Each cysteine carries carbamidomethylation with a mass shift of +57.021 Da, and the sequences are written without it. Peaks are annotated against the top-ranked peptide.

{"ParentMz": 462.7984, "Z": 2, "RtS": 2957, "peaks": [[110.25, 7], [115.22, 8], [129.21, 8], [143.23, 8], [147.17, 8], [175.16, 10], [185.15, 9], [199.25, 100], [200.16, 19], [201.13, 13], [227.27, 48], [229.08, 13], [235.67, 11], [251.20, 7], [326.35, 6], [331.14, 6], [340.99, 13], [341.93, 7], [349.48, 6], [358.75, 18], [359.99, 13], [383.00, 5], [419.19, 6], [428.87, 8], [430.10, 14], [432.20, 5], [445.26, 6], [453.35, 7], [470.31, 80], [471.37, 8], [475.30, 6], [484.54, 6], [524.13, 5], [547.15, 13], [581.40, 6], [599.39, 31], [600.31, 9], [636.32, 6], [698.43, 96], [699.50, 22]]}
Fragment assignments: 175.16: y(1) | 199.25: a(2) | 227.27: b(2) | 235.67: y(4)^2 | 326.35: b(3) | 340.99: y(6)-H2O^2 | 453.35: y(4)-NH3 | 470.31: y(4) | 471.37: y(4) isotope | 581.40: y(5)-H2O | 599.39: y(5) | 600.31: y(5) isotope | 698.43: y(6) | 699.50: y(6) isotope
Match: LLVEPVVR
Certainty: 98%
Mods: none | Matched intensity: 66% | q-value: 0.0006 | Precursor neutral mass: 923.582 Da

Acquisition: Derived from Methylorubrum extorquens PA1. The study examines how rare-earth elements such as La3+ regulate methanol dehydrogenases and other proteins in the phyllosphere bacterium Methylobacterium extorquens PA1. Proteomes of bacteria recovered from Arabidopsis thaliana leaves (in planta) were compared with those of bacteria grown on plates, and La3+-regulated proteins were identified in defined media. Sample conditions: strain: PA1; material: bacterial cells. Proteolysis: trypsin. Which instrument and fragmentation? Orbitrap Fusion and HCD. Fragment tolerance: 0.5 m/z.